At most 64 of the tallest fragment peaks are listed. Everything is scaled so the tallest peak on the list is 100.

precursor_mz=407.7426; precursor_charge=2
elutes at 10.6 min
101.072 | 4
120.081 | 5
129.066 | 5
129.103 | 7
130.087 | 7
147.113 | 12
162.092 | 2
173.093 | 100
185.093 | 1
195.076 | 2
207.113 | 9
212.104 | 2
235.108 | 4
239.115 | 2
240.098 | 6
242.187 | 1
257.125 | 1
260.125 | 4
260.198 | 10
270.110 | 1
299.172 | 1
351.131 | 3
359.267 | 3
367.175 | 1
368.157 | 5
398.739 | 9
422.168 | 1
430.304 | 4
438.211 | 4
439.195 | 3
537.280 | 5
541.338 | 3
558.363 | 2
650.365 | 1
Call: QQQAVLK, 99%
Modified residues: none; Calculated monoisotopic mass: 813.4709 Da; Precursor error: -0.3 ppm; Bond coverage: 5 of 6; Observed mass: 813.471 Da
Identified fragments:
101.072 | 4 <a(1)+>
120.081 | 5 <unassigned>
129.066 | 5 <unassigned>
129.103 | 7 <y(1)-H2O+>
130.087 | 7 <y(1)-NH3+>
147.113 | 12 <y(1)+>
162.092 | 2 <unassigned>
173.093 | 100 <unassigned>
185.093 | 1 <unassigned>
195.076 | 2 <unassigned>
207.113 | 9 <unassigned>
212.104 | 2 <unassigned>
235.108 | 4 <unassigned>
239.115 | 2 <b(2)-H2O+>
240.098 | 6 <b(2)-NH3+>
242.187 | 1 <y(2)-H2O+>
257.125 | 1 <b(2)+>
260.125 | 4 <unassigned>
260.198 | 10 <y(2)+>
270.110 | 1 <unassigned>
299.172 | 1 <internal-QAV>
351.131 | 3 <unassigned>
359.267 | 3 <y(3)+>
367.175 | 1 <b(3)-H2O+>
368.157 | 5 <b(3)-NH3+>
398.739 | 9 <parent-H2O++>
422.168 | 1 <unassigned>
430.304 | 4 <y(4)+>
438.211 | 4 <b(4)-H2O+>
439.195 | 3 <b(4)-NH3+>
537.280 | 5 <b(5)-H2O+>
541.338 | 3 <y(5)-NH3+>
558.363 | 2 <y(5)+>
650.365 | 1 <b(6)-H2O+>

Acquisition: Taxonomy: Marchantia polymorpha. The study sets up miniTurbo-based proximity biotin labelling in the liverwort Marchantia polymorpha, using the plasma membrane SNARE proteins MpSYP12A and MpSYP13B as baits. Streptavidin pulldowns are compared with a Myc co-immunoprecipitation approach to identify candidate interactors of each SNARE. The protein sample was treated with trypsin for digestion. The measurements used Q Exactive as the mass spectrometer and HCD for fragmentation.